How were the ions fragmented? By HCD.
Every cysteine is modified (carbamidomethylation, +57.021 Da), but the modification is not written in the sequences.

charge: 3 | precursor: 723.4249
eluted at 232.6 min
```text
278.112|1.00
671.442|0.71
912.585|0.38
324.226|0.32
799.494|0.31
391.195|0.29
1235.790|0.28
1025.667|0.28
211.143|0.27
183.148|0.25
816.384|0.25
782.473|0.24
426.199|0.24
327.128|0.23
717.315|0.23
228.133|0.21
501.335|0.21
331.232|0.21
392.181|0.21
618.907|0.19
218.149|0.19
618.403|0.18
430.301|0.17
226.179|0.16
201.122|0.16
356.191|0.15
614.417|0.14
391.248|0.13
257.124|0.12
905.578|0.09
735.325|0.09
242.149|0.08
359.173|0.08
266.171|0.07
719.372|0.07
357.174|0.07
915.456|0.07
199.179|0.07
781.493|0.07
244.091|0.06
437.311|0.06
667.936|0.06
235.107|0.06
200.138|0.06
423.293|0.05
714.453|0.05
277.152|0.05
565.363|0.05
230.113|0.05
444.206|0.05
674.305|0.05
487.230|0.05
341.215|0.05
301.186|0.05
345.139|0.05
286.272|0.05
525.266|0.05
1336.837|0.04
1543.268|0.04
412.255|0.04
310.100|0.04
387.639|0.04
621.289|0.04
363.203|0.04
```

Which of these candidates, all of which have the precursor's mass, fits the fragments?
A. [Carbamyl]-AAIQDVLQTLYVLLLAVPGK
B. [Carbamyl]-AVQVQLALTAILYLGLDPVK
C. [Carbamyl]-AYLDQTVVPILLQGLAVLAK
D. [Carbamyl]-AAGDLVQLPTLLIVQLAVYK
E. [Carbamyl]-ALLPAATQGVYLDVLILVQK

Result: C, [Carbamyl]-AYLDQTVVPILLQGLAVLAK. Matched b and y ions per candidate: 1 for A, 0 for B, 15 for C, 0 for D and 2 for E.

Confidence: 99%
Peak annotations:
b2: 278.11
y7: 671.44
y9: 912.59
internal PIL: 324.23
y8: 799.49
b3: 391.20
y12: 1235.79
y10: 1025.67
internal PI: 211.14
internal PI-CO: 183.15
b7-H2O: 816.38
y8-NH3: 782.47
internal DQT-H2O: 327.13
b6-H2O: 717.32
y5: 501.34
y3: 331.23
internal YLD: 392.18
y12++ 13C: 618.91
y2: 218.15
y12++: 618.40
y4: 430.30
y2-NH3: 201.12
y6: 614.42
b6: 735.33
internal LQ: 242.15
internal LDQ: 357.17
b8-H2O: 915.46
internal DQ: 244.09
internal PILL: 437.31
y13++: 667.94
y2-H2O: 200.14
internal VPIL: 423.29
internal YL: 277.15
internal QT: 230.11
internal DQTV: 444.21
internal GLAV: 341.22
internal DQT: 345.14
internal LLQG: 412.26
a3: 363.20